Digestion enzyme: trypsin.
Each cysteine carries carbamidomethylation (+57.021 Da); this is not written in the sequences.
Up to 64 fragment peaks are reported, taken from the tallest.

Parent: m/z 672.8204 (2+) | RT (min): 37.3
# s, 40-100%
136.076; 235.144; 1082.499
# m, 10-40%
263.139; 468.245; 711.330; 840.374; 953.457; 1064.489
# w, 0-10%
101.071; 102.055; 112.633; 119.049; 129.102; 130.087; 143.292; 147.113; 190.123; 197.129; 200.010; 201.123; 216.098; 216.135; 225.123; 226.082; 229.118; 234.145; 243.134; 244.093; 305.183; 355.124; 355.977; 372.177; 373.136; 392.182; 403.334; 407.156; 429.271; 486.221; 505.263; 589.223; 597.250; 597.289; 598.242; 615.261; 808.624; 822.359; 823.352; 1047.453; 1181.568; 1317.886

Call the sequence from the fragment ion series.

Charge 2+ and m/z 672.8204 put the neutral mass of the precursor at 1343.626 Da.

Series: y; read from: C-terminus; start: water plus a proton (19.018):
y1 147.113: +128.095 = K
y2 234.145: +87.032 = S
y3 305.183: +71.038 = A
y4 468.245: +163.062 = Y
y5 597.289: +129.044 = E
y6 711.330: +114.041 = N
y7 840.374: +129.044 = E
y8 953.457: +113.083 = L/I
y9 1082.499: +129.042 = E
y10 1181.568: +99.069 = V
From the end of the y ladder to the whole peptide (MH+): 163.07 = Y

b ladder, read from the N-terminal end, beginning with a proton (1.007):
b2 263.139: +262.132 = possibly V + Y (order not shown)
b3 392.182: +129.043 = E
b4 505.263: +113.081 = L/I

For the matched peptide, YVELENEYASK, the calculated mass is 1343.625 Da. Telling L from I takes more than these masses.

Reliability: 0.99
Marked peaks:
y1 147.113
y2 234.145
y3 305.183
y4 468.245
y5 597.289
y6 711.330
y7 840.374
y8 953.457
y9 1082.499
y10 1181.568
b2 263.139
b3 392.182
b4 505.263
y1-H2O 129.102
y1-NH3 130.087
y2-H2O 216.135
y7-H2O 822.359
y7-NH3 823.352
y9-H2O 1064.489
a2 235.144
int VE-CO 201.123
int EN-CO 216.098
int EL-H2O 225.123
int EN-H2O 226.082
int VE 229.118
int EL 243.134
int EN 244.093
int ENE-H2O 355.124
int ELE 372.177
int ENE 373.136
int NEY 407.156
int ELEN 486.221
Imm-E 102.055
Imm-Y 136.076